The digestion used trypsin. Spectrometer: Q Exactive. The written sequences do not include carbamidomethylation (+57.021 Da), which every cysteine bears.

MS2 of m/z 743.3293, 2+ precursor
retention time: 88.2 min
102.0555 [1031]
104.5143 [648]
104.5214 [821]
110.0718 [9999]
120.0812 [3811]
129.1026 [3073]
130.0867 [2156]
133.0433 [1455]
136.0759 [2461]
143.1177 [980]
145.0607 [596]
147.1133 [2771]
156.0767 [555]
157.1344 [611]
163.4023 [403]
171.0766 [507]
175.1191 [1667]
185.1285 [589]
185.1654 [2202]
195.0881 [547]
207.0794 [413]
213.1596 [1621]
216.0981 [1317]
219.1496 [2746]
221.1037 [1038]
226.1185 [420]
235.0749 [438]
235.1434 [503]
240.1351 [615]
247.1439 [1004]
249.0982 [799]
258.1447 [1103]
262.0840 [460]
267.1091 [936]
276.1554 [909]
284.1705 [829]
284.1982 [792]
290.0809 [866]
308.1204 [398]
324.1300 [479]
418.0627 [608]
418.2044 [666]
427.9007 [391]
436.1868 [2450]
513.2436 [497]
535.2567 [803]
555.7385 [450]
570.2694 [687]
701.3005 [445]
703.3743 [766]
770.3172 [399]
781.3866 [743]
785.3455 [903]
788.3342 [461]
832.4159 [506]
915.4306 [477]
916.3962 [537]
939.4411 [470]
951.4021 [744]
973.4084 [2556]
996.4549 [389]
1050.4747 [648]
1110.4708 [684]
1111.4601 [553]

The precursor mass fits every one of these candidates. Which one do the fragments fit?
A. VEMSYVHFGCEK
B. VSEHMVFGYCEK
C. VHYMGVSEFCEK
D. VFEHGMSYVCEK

D
Totals of matched b and y ions: 4 for A, 4 for B, 4 for C and 16 for D.

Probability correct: 99%
Identified fragments: 147.11 [y1 +K], 276.16 [y2 +E], 436.19 [y3 +C], 535.26 [y4 +V], 785.35 [y6 +SY], 916.40 [y7 +M], 973.41 [y8 +G], 1110.47 [y9 +H], 555.74 [y9++], 247.14 [b2 +VF], 513.24 [b4 +EH], 570.27 [b5 +G], 701.30 [b6 +M], 788.33 [b7 +S], 951.40 [b8 +Y], 1050.47 [b9 +V], 129.10 [y1-H2O], 130.09 [y1-NH3], 258.14 [y2-H2O], 770.32 [b7-H2O], 219.15 [a2], 195.09 [int. HG], 249.10 [int. EH-H2O], 262.08 [int. CE-CO], 267.11 [int. EH], 290.08 [int. CE], 324.13 [int. EHG], 102.06 [E immonium], 110.07 [H immonium], 120.08 [F immonium], 133.04 [C(cam) immonium], 136.08 [Y immonium]